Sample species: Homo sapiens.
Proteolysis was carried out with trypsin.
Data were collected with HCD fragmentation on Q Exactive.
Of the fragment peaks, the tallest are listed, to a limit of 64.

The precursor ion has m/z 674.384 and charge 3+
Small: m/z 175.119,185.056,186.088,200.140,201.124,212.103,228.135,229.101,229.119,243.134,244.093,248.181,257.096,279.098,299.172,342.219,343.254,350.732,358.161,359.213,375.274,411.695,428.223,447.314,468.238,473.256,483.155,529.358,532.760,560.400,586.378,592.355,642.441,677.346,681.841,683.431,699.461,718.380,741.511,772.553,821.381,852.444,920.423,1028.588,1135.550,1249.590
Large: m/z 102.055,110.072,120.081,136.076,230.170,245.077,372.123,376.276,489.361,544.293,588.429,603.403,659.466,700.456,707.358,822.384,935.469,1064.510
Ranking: {"(tmt)-ENAYDLEANLAVLK(tmt)": "99%"}
Molecular formula: C85[13C]8H151N19[15N]2O28
Explained intensity: 61%
Backbone bonds with an ion: 13 of 13
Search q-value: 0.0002
Precursor neutral mass: 2020.130 Da
Stretches of unproven order: none
Explained peaks: 102.055 -> imm. E; 136.076 -> imm. Y; 186.088 -> internal NA; 200.140 -> internal NL-CO; 201.124 -> internal DL-CO; 228.135 -> internal NL; 229.119 -> internal DL; 230.170 -> tag ion; 243.134 -> internal LE; 279.098 -> internal YD; 299.172 -> internal ANL; 358.161 -> internal DLE; 359.213 -> b1; 376.276 -> y1; 473.256 -> b2; 489.361 -> y2; 544.293 -> b3; 588.429 -> y3; 642.441 -> y4-NH3; 659.466 -> y4; 707.358 -> b4; 772.553 -> y5; 822.384 -> b5; 935.469 -> b6; 1064.510 -> b7; 1135.550 -> b8; 1249.590 -> b9